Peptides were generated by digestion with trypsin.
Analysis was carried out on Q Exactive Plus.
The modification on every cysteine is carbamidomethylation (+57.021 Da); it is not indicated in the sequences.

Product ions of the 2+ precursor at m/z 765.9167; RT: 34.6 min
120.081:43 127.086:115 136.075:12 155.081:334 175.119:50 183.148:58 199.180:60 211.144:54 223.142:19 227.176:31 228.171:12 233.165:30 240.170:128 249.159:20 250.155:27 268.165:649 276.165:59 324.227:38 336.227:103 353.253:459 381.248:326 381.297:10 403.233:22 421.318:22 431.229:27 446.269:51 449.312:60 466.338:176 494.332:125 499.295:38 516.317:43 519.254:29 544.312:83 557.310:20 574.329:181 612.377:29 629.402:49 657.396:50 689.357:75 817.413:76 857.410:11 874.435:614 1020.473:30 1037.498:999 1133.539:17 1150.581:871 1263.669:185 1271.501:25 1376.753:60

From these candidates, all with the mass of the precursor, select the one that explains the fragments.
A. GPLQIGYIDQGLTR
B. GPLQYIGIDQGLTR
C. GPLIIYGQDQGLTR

C, peptide GPLIIYGQDQGLTR. Match counts for b and y ions: 9 for A, 9 for B and 17 for C.

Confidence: 0.99
Matched peaks: 1037.498 y9; 1150.581 y10; 268.165 b3; 874.435 y8; 353.253 a4; 155.081 b2; 381.248 b4; 1263.669 y11; 574.329 y5; 466.338 a5; 240.170 a3; 494.332 b5; 127.086 a2; 817.413 y7; 689.357 y6; 199.180 internal-LI-CO; 1376.753 y12; 276.165 y2; 183.148 internal-PL-CO; 211.144 internal-PL; 446.269 y4; 175.119 y1; 657.396 b6; 629.402 a6; 324.227 internal-PLI; 227.176 internal-LI; 1020.473 y9-NH3; 519.254 y9^2; 250.155 b3-H2O; 136.075 imm. Y; 857.410 y8-NH3